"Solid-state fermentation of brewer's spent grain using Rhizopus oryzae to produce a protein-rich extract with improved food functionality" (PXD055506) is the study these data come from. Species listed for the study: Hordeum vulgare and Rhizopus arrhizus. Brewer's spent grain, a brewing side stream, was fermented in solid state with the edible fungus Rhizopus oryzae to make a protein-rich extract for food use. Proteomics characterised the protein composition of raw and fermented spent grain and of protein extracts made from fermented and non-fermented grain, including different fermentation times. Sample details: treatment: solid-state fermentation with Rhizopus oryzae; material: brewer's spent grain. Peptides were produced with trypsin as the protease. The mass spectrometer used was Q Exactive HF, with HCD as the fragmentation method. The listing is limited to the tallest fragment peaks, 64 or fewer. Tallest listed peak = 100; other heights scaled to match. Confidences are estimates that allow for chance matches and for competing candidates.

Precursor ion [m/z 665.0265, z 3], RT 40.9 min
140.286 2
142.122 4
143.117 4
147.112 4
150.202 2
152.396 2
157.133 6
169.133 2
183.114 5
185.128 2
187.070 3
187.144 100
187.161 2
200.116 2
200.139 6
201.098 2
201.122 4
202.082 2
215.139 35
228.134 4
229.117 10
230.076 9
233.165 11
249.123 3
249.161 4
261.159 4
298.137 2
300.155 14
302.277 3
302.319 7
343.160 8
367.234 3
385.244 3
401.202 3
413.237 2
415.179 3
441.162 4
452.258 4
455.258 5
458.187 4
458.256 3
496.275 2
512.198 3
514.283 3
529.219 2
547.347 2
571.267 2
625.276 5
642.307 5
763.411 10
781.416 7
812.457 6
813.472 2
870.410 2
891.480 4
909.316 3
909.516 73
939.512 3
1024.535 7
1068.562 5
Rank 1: TLLDAIDNIDPPTRPVDK (prob. 90%)
PTMs: none
Calculated mass: 1992.0528 Da
Explained intensity: 71%
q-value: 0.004
Measured neutral mass: 1992.058 Da
Residues whose order the peaks leave open: T1-L2, L3-A5, I6-I9, P12-R14, P15-D17
Explained peaks: [(147.112, "y1"), (157.133, "int. AI-CO"), (185.128, "int. AI"), (187.070, "int. DA"), (187.144, "a2"), (200.139, "int. NI-CO"), (201.122, "int. LD-CO"), (202.082, "int. DN-CO"), (215.139, "b2"), (228.134, "int. NI"), (229.117, "int. LD"), (230.076, "int. DN"), (300.155, "int. LDA"), (343.160, "int. IDN"), (413.237, "int. LLDA"), (415.179, "int. DAID"), (452.258, "int. PPTR"), (455.258, "y8(2+)"), (458.187, "int. DNID"), (458.256, "y4"), (496.275, "b5-H2O"), (514.283, "b5"), (812.457, "y7"), (909.516, "y8"), (1024.535, "y9")]